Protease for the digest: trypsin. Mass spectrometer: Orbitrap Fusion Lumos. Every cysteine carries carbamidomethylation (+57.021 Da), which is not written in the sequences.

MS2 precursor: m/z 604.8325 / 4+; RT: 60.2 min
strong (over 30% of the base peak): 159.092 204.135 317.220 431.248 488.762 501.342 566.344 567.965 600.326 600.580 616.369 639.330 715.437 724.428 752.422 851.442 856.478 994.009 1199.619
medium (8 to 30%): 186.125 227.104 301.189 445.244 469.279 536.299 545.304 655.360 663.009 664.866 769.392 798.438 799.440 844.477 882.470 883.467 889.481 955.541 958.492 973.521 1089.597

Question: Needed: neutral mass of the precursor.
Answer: M = (m/z − 1.00728) × 4 = 2415.301 Da.

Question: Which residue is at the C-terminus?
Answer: Lysine (K).

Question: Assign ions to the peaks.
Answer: imm W (159.09) | y2-H2O (186.13) | y2 (204.14) | internal PE (227.10) | y3 (317.22) | b7 2+ (445.24) | b8 2+ (488.76) | y5 (501.34) | b9-H2O 2+ (536.30) | b9 2+ (545.30) | b5 (566.34) | b14 3+ (567.97) | parent-H2O 4+ (600.33) | parent-NH3 4+ (600.58) | y6 (616.37) | b16 3+ (639.33) | y12-H2O 2+ (655.36) | b17 3+ (663.01) | y7 (715.44) | a6 (724.43) | b6 (752.42) | y8 (844.48) | b14 2+ (851.44) | b7 (889.48) | b16 2+ (958.49) | y9 (973.52) | b17 2+ (994.01) | b9 (1089.60) | y11 (1199.62)

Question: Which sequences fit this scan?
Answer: RPIAQWHSLKPEEEVDALLGK
Est. probability: 99%
Not ruled out: n/a